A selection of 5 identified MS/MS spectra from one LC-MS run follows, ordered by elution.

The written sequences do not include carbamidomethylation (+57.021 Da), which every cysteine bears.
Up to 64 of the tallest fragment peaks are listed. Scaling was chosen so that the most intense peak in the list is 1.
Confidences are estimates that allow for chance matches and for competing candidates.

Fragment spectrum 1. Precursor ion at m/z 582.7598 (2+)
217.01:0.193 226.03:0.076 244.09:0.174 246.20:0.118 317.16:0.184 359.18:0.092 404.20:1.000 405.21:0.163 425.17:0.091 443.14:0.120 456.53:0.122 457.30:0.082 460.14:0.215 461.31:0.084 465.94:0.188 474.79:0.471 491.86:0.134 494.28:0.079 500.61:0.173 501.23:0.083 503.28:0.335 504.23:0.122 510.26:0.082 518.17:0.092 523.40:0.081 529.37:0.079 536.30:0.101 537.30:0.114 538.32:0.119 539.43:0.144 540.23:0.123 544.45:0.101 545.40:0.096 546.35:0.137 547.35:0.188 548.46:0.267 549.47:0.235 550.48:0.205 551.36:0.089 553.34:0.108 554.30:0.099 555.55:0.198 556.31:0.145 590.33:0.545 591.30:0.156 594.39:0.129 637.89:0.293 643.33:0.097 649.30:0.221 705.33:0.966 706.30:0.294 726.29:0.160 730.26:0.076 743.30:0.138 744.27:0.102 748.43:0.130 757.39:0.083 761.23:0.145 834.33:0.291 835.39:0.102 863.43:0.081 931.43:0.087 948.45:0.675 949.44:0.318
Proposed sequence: SENEDSVSAAR, 99%
Protein's organism: Trypanosoma cruzi
Marked peaks:
217.01:0.193[b2] 226.03:0.076[unknown] 244.09:0.174[unknown] 246.20:0.118[y2] 317.16:0.184[y3] 359.18:0.092[unknown] 404.20:1.000[y4] 405.21:0.163[y4 13C] 425.17:0.091[unknown] 443.14:0.120[b4-17] 456.53:0.122[unknown] 457.30:0.082[unknown] 460.14:0.215[b4] 461.31:0.084[b4 13C] 465.94:0.188[unknown] 474.79:0.471[y9^2] 491.86:0.134[unknown] 494.28:0.079[unknown] 500.61:0.173[unknown] 501.23:0.083[unknown] 503.28:0.335[y5] 504.23:0.122[y5 13C] 510.26:0.082[unknown] 518.17:0.092[unknown] 523.40:0.081[unknown] 529.37:0.079[unknown] 536.30:0.101[unknown] 537.30:0.114[unknown] 538.32:0.119[unknown] 539.43:0.144[y10^2] 540.23:0.123[unknown] 544.45:0.101[unknown] 545.40:0.096[unknown] 546.35:0.137[unknown] 547.35:0.188[unknown] 548.46:0.267[unknown] 549.47:0.235[unknown] 550.48:0.205[unknown] 551.36:0.089[unknown] 553.34:0.108[unknown] 554.30:0.099[unknown] 555.55:0.198[unknown] 556.31:0.145[unknown] 590.33:0.545[y6] 591.30:0.156[y6 13C] 594.39:0.129[unknown] 637.89:0.293[unknown] 643.33:0.097[unknown] 649.30:0.221[unknown] 705.33:0.966[y7] 706.30:0.294[y7 13C] 726.29:0.160[unknown] 730.26:0.076[unknown] 743.30:0.138[b7-18] 744.27:0.102[unknown] 748.43:0.130[unknown] 757.39:0.083[unknown] 761.23:0.145[b7] 834.33:0.291[y8] 835.39:0.102[y8 13C] 863.43:0.081[unknown] 931.43:0.087[y9-17] 948.45:0.675[y9] 949.44:0.318[y9 13C]

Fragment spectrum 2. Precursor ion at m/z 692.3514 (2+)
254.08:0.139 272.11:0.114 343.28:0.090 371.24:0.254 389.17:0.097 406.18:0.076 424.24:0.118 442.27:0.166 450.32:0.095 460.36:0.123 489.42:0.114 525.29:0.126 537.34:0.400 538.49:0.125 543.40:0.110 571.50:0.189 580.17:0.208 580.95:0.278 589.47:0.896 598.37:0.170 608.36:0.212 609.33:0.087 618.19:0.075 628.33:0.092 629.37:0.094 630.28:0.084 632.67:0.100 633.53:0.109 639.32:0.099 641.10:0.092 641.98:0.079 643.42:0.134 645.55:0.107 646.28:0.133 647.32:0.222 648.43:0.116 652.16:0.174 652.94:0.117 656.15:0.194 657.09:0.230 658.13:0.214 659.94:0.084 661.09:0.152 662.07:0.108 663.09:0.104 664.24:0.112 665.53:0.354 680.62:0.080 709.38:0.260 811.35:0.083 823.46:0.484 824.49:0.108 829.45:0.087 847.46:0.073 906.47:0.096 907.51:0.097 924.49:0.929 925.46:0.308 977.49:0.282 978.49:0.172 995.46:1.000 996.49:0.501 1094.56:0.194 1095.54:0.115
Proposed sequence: TSTVATNTASTTTK, 99%
Protein's organism: Trypanosoma cruzi
Marked peaks:
254.08:0.139[unknown] 272.11:0.114[b3-18] 343.28:0.090[unknown] 371.24:0.254[b4-18] 389.17:0.097[b4] 406.18:0.076[unknown] 424.24:0.118[unknown] 442.27:0.166[b5-18] 450.32:0.095[y4] 460.36:0.123[b5] 489.42:0.114[unknown] 525.29:0.126[unknown] 537.34:0.400[y5] 538.49:0.125[y5 13C] 543.40:0.110[b6-18] 571.50:0.189[unknown] 580.17:0.208[unknown] 580.95:0.278[unknown] 589.47:0.896[y12-18^2] 598.37:0.170[y12^2] 608.36:0.212[y6] 609.33:0.087[y6 13C] 618.19:0.075[unknown] 628.33:0.092[unknown] 629.37:0.094[unknown] 630.28:0.084[unknown] 632.67:0.100[unknown] 633.53:0.109[unknown] 639.32:0.099[unknown] 641.10:0.092[unknown] 641.98:0.079[unknown] 643.42:0.134[unknown] 645.55:0.107[unknown] 646.28:0.133[unknown] 647.32:0.222[unknown] 648.43:0.116[unknown] 652.16:0.174[unknown] 652.94:0.117[unknown] 656.15:0.194[unknown] 657.09:0.230[unknown] 658.13:0.214[unknown] 659.94:0.084[unknown] 661.09:0.152[unknown] 662.07:0.108[unknown] 663.09:0.104[unknown] 664.24:0.112[unknown] 665.53:0.354[unknown] 680.62:0.080[unknown] 709.38:0.260[y7] 811.35:0.083[unknown] 823.46:0.484[y8] 824.49:0.108[y8 13C] 829.45:0.087[b9-18] 847.46:0.073[b9] 906.47:0.096[y9-18 or a10] 907.51:0.097[y9-17] 924.49:0.929[y9] 925.46:0.308[y9 13C] 977.49:0.282[y10-18] 978.49:0.172[unknown] 995.46:1.000[y10] 996.49:0.501[y10 13C] 1094.56:0.194[y11] 1095.54:0.115[y11 13C]

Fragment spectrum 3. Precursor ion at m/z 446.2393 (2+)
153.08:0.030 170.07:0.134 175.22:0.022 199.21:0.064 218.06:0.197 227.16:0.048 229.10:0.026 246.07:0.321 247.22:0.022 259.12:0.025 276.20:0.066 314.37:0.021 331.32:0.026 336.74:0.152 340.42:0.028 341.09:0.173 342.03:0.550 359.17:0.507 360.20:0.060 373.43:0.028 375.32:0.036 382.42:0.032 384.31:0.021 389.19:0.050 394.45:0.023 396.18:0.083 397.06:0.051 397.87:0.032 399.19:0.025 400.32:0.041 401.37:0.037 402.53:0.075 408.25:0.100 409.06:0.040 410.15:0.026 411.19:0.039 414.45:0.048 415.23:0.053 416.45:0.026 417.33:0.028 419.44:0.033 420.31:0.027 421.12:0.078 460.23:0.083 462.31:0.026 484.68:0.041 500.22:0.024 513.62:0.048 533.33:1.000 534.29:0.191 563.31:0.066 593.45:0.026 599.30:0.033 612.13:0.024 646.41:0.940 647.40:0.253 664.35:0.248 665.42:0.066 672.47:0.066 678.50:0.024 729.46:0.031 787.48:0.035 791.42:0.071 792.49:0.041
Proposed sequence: NMITGVTR, 99%
Marked peaks:
153.08:0.030[unknown] 170.07:0.134[unknown] 175.22:0.022[y1] 199.21:0.064[unknown] 218.06:0.197[a2] 227.16:0.048[unknown] 229.10:0.026[b2-17] 246.07:0.321[b2] 247.22:0.022[unknown] 259.12:0.025[y2-17] 276.20:0.066[y2] 314.37:0.021[unknown] 331.32:0.026[unknown] 336.74:0.152[unknown] 340.42:0.028[unknown] 341.09:0.173[b3-18] 342.03:0.550[unknown] 359.17:0.507[b3] 360.20:0.060[b3 13C] 373.43:0.028[unknown] 375.32:0.036[y3] 382.42:0.032[unknown] 384.31:0.021[unknown] 389.19:0.050[unknown] 394.45:0.023[unknown] 396.18:0.083[unknown] 397.06:0.051[unknown] 397.87:0.032[unknown] 399.19:0.025[unknown] 400.32:0.041[unknown] 401.37:0.037[unknown] 402.53:0.075[unknown] 408.25:0.100[unknown] 409.06:0.040[unknown] 410.15:0.026[unknown] 411.19:0.039[unknown] 414.45:0.048[unknown] 415.23:0.053[y4-17] 416.45:0.026[unknown] 417.33:0.028[unknown] 419.44:0.033[unknown] 420.31:0.027[unknown] 421.12:0.078[unknown] 460.23:0.083[b4] 462.31:0.026[unknown] 484.68:0.041[unknown] 500.22:0.024[b5-17] 513.62:0.048[unknown] 533.33:1.000[y5] 534.29:0.191[y5 13C] 563.31:0.066[unknown] 593.45:0.026[unknown] 599.30:0.033[b6-17] 612.13:0.024[unknown] 646.41:0.940[y6] 647.40:0.253[y6 13C] 664.35:0.248[unknown] 665.42:0.066[unknown] 672.47:0.066[unknown] 678.50:0.024[unknown] 729.46:0.031[unknown] 787.48:0.035[unknown] 791.42:0.071[unknown] 792.49:0.041[unknown]

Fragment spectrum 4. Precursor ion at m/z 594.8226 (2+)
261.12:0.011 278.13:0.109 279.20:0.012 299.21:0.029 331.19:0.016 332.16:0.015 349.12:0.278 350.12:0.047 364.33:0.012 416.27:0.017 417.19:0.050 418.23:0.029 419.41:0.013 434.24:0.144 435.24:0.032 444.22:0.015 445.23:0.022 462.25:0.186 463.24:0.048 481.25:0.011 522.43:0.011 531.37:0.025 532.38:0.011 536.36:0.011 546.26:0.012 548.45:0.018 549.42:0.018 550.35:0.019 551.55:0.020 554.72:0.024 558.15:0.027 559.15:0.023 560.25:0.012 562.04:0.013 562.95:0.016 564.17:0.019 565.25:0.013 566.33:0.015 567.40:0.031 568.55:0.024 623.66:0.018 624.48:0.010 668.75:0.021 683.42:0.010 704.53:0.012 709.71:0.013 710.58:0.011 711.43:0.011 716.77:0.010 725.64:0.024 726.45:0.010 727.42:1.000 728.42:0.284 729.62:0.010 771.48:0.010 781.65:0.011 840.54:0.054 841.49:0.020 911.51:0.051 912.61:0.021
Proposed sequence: YNAIPVIQDR, 99%
Protein's organism: Trypanosoma cruzi
Marked peaks:
261.12:0.011[unknown] 278.13:0.109[b2] 279.20:0.012[unknown] 299.21:0.029[unknown] 331.19:0.016[unknown] 332.16:0.015[unknown] 349.12:0.278[b3] 350.12:0.047[b3 13C] 364.33:0.012[unknown] 416.27:0.017[unknown] 417.19:0.050[unknown] 418.23:0.029[y3] 419.41:0.013[unknown] 434.24:0.144[a4] 435.24:0.032[unknown] 444.22:0.015[unknown] 445.23:0.022[b4-17] 462.25:0.186[b4] 463.24:0.048[b4 13C] 481.25:0.011[unknown] 522.43:0.011[unknown] 531.37:0.025[y4] 532.38:0.011[y4 13C] 536.36:0.011[unknown] 546.26:0.012[unknown] 548.45:0.018[unknown] 549.42:0.018[unknown] 550.35:0.019[unknown] 551.55:0.020[unknown] 554.72:0.024[unknown] 558.15:0.027[unknown] 559.15:0.023[unknown] 560.25:0.012[unknown] 562.04:0.013[unknown] 562.95:0.016[unknown] 564.17:0.019[unknown] 565.25:0.013[unknown] 566.33:0.015[unknown] 567.40:0.031[unknown] 568.55:0.024[unknown] 623.66:0.018[unknown] 624.48:0.010[unknown] 668.75:0.021[unknown] 683.42:0.010[unknown] 704.53:0.012[unknown] 709.71:0.013[unknown] 710.58:0.011[unknown] 711.43:0.011[unknown] 716.77:0.010[unknown] 725.64:0.024[unknown] 726.45:0.010[unknown] 727.42:1.000[y6] 728.42:0.284[y6 13C] 729.62:0.010[unknown] 771.48:0.010[unknown] 781.65:0.011[unknown] 840.54:0.054[y7] 841.49:0.020[y7 13C] 911.51:0.051[y8] 912.61:0.021[y8 13C]

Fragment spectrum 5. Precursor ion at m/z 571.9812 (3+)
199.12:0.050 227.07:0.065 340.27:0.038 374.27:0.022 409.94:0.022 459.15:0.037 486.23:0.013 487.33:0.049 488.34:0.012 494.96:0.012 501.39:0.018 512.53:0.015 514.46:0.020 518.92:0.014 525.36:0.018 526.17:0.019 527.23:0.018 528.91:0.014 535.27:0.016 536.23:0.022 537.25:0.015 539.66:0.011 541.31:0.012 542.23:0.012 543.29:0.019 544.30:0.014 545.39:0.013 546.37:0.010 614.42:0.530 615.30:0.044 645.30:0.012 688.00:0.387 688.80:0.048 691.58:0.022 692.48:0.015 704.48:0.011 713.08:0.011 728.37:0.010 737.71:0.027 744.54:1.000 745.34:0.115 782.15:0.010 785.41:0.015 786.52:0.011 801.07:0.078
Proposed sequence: ILLFPEGNQEEIRR, 90%
Protein's organism: Trypanosoma cruzi
Marked peaks:
199.12:0.050[a2] 227.07:0.065[b2] 340.27:0.038[b3] 374.27:0.022[unknown] 409.94:0.022[y10^3] 459.15:0.037[unknown] 486.23:0.013[unknown] 487.33:0.049[b4] 488.34:0.012[b4 13C] 494.96:0.012[unknown] 501.39:0.018[unknown] 512.53:0.015[unknown] 514.46:0.020[unknown] 518.92:0.014[unknown] 525.36:0.018[unknown] 526.17:0.019[unknown] 527.23:0.018[unknown] 528.91:0.014[unknown] 535.27:0.016[unknown] 536.23:0.022[unknown] 537.25:0.015[unknown] 539.66:0.011[unknown] 541.31:0.012[unknown] 542.23:0.012[unknown] 543.29:0.019[unknown] 544.30:0.014[unknown] 545.39:0.013[unknown] 546.37:0.010[unknown] 614.42:0.530[y10^2] 615.30:0.044[unknown] 645.30:0.012[unknown] 688.00:0.387[y11^2] 688.80:0.048[unknown] 691.58:0.022[unknown] 692.48:0.015[unknown] 704.48:0.011[unknown] 713.08:0.011[unknown] 728.37:0.010[unknown] 737.71:0.027[unknown] 744.54:1.000[y12^2] 745.34:0.115[unknown] 782.15:0.010[unknown] 785.41:0.015[unknown] 786.52:0.011[unknown] 801.07:0.078[y13^2]

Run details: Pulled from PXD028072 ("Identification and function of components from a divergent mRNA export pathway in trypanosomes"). The sample is from Trypanosoma cruzi Dm28c. Sample details: strain: Dm28c; genotype: wild type. Protein digestion was performed with trypsin. Spectra were acquired on LTQ Orbitrap XL ETD. MS2 resolution: low (0.5 m/z tolerance).